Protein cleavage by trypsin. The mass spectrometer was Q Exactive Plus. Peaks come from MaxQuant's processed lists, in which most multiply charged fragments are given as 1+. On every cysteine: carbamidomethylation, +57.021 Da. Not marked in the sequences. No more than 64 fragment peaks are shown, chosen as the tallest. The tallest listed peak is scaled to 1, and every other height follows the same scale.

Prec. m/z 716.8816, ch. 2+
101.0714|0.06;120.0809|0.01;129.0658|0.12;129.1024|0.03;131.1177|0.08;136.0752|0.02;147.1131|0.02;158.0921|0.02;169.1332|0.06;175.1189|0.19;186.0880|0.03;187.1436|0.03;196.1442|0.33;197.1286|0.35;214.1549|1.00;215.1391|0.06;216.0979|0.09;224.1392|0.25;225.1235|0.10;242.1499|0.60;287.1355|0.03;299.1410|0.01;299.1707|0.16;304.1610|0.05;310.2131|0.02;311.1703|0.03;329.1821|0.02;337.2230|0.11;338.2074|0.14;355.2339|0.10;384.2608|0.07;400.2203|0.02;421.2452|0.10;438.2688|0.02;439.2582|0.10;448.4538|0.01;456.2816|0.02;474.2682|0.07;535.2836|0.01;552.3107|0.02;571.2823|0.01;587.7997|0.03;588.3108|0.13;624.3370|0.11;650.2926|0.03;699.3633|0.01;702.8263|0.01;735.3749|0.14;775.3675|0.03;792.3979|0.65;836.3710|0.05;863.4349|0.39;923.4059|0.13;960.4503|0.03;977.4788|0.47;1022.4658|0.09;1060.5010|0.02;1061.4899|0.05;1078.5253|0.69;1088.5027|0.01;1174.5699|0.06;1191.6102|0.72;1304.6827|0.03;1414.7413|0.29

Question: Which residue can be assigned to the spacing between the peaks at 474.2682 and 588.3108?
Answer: Spacing 114.0426 -> asparagine (N), residue mass 114.0429.

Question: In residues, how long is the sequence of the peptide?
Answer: The peptide has 13 residues.

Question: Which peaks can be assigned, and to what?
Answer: a1 at 101.0714, imm(F) at 120.0809, internal AG at 129.0658, y1-NH3 at 158.0921, y1 at 175.1189, internal NA at 186.0880, internal LT-CO at 187.1436, internal LT-H2O at 197.1286, a2 at 214.1549, internal LT at 215.1391, internal TN at 216.0979, b2-H2O at 224.1392, b2-NH3 at 225.1235, b2 at 242.1499, y2-NH3 at 287.1355, y2 at 304.1610, internal LTN-H2O at 311.1703, internal LTN at 329.1821, b3-H2O at 337.2230, b3-NH3 at 338.2074, b3 at 355.2339, y3-NH3 at 400.2203, b4-H2O at 438.2688, b4-NH3 at 439.2582, b4 at 456.2816, y4 at 474.2682, b5-H2O at 552.3107, y5-NH3 at 571.2823, y11-NH3^2+ at 587.7997, y5 at 588.3108, b6-NH3 at 624.3370, y6 at 735.3749, y7-NH3 at 775.3675, y7 at 792.3979, y8 at 863.4349, y9-NH3 at 960.4503, y9 at 977.4788, y10-NH3 at 1061.4899, y10 at 1078.5253, y11 at 1191.6102, y12 at 1304.6827

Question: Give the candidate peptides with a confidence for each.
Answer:
1) QILTNAGFNGLER: 99%